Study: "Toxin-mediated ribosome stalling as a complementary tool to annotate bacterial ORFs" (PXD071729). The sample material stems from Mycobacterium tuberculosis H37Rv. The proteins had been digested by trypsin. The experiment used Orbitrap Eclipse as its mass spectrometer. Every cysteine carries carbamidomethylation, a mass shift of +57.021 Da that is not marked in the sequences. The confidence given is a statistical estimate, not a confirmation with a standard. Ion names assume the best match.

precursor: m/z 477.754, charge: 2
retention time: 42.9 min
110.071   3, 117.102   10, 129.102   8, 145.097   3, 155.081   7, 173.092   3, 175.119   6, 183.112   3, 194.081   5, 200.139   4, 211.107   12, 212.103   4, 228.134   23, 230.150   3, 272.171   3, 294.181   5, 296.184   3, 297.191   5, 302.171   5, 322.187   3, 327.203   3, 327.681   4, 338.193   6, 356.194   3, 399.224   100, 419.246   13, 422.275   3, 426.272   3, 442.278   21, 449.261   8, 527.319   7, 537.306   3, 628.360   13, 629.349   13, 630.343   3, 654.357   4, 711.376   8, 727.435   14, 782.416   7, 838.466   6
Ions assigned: 145.10 -> a2, 155.08 -> b2-H2O, 173.09 -> b2, 175.12 -> y1, 327.68 -> y6 2+, 356.19 -> y7 2+, 442.28 -> y4, 654.36 -> y6, 711.38 -> y7, 782.42 -> y8
Putative peptide: ATAGPDPLGR
ID confidence: very strong
Mods: none | Formula: C40H67N13O14 | Monoisotopic mass: 953.4930 Da | Cleavages seen: 5 of 9 | Source protein: Uncharacterized protein Rv2850c (Rv2850c, P9WPR3) | Protein's organism: Mycobacterium tuberculosis | Neutral mass: 953.493 Da | Order not shown by the fragments: A1-T2, P5-D6, P7-G9
Further peaks fit a co-eluting peptide: VQVTKPPVS (2+), giving 228.13 -> b2, 302.17 -> y3, 327.20 -> b3, 399.22 -> y4, 527.32 -> y5, 727.44 -> y7